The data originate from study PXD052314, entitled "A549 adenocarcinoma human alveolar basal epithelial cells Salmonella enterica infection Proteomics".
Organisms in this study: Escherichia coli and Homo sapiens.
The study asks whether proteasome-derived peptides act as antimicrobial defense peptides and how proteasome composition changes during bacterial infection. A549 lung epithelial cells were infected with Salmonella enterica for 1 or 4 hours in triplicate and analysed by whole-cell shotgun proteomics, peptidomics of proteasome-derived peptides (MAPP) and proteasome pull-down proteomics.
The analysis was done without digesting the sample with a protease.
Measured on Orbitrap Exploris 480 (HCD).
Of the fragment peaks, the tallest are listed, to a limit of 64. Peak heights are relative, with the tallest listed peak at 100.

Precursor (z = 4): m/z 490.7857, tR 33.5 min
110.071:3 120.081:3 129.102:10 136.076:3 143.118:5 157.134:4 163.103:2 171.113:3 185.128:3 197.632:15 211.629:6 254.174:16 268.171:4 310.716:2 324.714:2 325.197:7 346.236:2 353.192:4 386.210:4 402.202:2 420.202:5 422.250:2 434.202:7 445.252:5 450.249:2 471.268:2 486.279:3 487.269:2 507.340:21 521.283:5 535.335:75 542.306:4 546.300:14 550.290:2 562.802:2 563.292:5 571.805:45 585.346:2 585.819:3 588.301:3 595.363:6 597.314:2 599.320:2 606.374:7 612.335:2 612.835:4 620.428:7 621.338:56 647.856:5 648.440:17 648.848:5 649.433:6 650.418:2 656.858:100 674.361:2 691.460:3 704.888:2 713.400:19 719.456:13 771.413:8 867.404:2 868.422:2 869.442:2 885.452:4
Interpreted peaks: y4 = 445.252, y5 +T = 546.300, y6 +Q = 674.361, y7 +P = 771.413, y7++ = 386.210, y8 +N = 885.452, y9++ +R = 521.283, y10++ +T = 571.805, y11++ +V = 621.338, y12++ +A = 656.858, y13++ +I = 713.400, b3 +PRA = 325.197, b3++ = 163.103, b4 +P = 422.250, b4++ = 211.629, b5 +I = 535.335, b5++ = 268.171, b6++ +I = 324.714, b7 +A = 719.456, b11++ = 595.363, y8-NH3 = 868.422, y10-H2O++ = 562.802, y10-NH3++ = 563.292, y11-H2O++ = 612.335, y12-H2O++ = 647.856, y13-NH3++ = 704.888, a5 = 507.340, a7 = 691.460, p-H2O++++ = 486.279, int. AV-CO = 143.118, int. IA-CO = 157.134, int. AV = 171.113, int. IA = 185.128, int. VTRN = 471.268
ID: PRAPIIAVTRNPQTARQA
Reliability: near certain
PTMs: none; Molecular formula: C84H146N30O24; Mass error: +0.5 ppm; Matched intensity: 75%; Bond coverage: 12 of 17; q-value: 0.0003; Protein's organism: Homo sapiens; Residues whose order the peaks leave open: P1-A3, A15-A18